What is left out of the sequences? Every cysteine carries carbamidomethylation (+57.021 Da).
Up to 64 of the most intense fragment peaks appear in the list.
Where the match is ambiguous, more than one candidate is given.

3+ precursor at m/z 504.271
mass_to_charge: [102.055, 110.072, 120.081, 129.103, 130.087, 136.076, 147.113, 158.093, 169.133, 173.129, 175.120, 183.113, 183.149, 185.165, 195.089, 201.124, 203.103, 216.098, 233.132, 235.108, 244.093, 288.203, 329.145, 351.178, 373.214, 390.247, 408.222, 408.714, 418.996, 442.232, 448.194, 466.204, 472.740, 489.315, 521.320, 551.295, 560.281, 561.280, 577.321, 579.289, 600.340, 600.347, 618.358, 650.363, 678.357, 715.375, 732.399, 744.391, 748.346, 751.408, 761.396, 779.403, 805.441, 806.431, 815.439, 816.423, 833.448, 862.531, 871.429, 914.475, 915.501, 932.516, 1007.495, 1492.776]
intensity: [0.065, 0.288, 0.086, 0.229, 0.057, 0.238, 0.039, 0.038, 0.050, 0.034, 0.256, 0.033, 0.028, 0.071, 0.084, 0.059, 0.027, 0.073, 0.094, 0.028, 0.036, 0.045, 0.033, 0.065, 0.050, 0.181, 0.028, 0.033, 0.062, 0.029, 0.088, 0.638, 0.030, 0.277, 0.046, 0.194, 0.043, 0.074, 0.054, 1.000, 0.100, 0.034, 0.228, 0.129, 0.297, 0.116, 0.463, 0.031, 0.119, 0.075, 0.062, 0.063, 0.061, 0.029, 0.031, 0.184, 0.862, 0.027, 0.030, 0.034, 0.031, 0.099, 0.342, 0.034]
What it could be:
1. HGGVDIVTNEVSKR, probability 99%
Modified residues: none | Calculated mass: 1509.7900 Da | Bond coverage: 10 of 13 | From protein: Heat shock protein, putative (Tb10.389.0880, Q388X2) | Position in protein: 20-33 | Order taken from the database: H1-G2, G3-V4, S12-K13
Peak annotations:
  175.120 y1
  390.247 y3
  489.315 y4
  618.358 y5
  732.399 y6
  833.448 y7
  932.516 y8
  195.089 b2
  351.178 b4
  466.204 b5
  579.289 b6
  678.357 b7
  779.403 b8
  561.280 b11^2
  158.093 y1-NH3
  600.347 y5-H2O
  715.375 y6-NH3
  815.439 y7-H2O
  816.423 y7-NH3
  408.222 y7-H2O^2
  408.714 y7-NH3^2
  448.194 b5-H2O
  761.396 b8-H2O
  551.295 a6
  650.363 a7
  751.408 a8
  173.129 internal VT-CO
  183.113 internal VT-H2O
  201.124 internal VT
  216.098 internal TN
  244.093 internal NE
  329.145 internal GGVD
  102.055 immonium E
  110.072 immonium H

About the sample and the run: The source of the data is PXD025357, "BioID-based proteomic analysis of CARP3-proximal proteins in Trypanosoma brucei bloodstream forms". Taxon: Trypanosoma brucei. Sample details: material: cells; time: bloodstream form. enzyme=trypsin. The instrument used was Q Exactive. Multiply charged fragments may be listed at their singly charged m/z, since the data were charge-deconvoluted.